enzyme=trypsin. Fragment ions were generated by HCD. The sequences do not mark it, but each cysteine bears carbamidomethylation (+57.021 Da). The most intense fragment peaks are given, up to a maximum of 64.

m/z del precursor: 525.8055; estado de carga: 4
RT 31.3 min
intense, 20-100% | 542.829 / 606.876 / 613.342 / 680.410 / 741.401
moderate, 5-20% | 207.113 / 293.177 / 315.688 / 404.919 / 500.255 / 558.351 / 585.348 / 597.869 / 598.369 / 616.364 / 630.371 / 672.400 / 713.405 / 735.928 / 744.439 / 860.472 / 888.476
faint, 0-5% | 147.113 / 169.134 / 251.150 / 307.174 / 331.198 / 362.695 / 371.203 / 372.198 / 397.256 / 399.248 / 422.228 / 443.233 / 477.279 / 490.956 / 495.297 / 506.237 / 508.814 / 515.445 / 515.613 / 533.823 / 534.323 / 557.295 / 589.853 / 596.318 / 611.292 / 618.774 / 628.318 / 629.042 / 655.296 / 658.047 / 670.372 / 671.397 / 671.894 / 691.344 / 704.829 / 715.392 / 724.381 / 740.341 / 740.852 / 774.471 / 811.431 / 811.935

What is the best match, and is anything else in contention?
SQRAGLQFPVGRIHRHLK
How sure: 99%

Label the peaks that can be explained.
147.113 is y1+, 397.256 is y3+, 508.814 is y8++, 558.351 is y9++, 606.876 is y10++, 404.919 is y10+++, 680.410 is y11++, 744.439 is y12++, 534.323 is y13+++, 629.042 is y16+++, 372.198 is b3+, 443.233 is b4+, 500.255 is b5+, 613.342 is b6+, 307.174 is b6++, 741.401 is b7+, 371.203 is b7++, 888.476 is b8+, 598.369 is y10-NH3++, 671.894 is y11-NH3++, 735.928 is y12-NH3++, 596.318 is b6-NH3+, 724.381 is b7-NH3+, 362.695 is b7-NH3++, 585.348 is a6+, 713.405 is a7+, 860.472 is a8+, 251.150 is internal IH, 672.400 is y11-NH3++ iso1

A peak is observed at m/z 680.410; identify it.
For m/z 680.410, the assignment is y11++: the last 11 residues (FPVGRIHRHLK), charge 2+.

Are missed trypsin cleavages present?
Missed cleavages: 3; C-terminal to R3, R12 and R15.